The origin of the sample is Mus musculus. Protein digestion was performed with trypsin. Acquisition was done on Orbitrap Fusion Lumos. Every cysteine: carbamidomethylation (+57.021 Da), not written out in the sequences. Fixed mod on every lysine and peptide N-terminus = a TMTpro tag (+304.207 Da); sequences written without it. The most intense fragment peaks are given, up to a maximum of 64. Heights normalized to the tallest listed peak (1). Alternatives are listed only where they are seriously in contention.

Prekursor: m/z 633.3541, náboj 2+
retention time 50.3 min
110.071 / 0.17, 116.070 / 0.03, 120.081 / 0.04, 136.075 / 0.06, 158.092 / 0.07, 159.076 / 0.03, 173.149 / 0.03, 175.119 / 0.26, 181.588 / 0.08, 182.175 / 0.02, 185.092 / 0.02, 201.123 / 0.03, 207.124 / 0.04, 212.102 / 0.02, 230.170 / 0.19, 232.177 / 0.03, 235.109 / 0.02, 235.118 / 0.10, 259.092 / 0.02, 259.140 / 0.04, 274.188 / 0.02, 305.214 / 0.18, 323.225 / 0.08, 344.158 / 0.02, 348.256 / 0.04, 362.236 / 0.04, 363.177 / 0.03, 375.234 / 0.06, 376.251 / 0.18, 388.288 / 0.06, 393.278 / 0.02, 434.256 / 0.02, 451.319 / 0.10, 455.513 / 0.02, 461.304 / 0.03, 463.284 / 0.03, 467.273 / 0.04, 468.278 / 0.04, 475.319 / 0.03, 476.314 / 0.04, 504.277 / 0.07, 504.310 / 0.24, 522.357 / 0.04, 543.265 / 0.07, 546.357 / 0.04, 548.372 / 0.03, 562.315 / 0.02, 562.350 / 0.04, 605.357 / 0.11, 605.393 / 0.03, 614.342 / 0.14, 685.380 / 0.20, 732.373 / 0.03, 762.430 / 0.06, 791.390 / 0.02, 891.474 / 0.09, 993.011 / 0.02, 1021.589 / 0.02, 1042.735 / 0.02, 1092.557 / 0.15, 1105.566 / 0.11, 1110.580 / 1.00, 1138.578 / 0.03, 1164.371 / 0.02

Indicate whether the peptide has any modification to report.
None.

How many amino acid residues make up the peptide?
9 residues.

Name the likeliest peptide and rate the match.
GLSAEEVTR
ID confidence: 99%

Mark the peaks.
158.092,y1-NH3
175.119,y1
259.140,y2-NH3
305.214,intact tag
362.236,b1
375.234,y3
475.319,b2
504.277,y4
562.350,b3
762.430,b5
791.390,y7
891.474,b6

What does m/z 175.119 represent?
Peak m/z 175.119 -> y1: the last residue (R), charge 1+.

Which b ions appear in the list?
b1, b2, b3, b5 and b6.

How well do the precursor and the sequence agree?
Calc. m/z 633.3547, error -0.9 ppm.

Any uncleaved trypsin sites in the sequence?
None.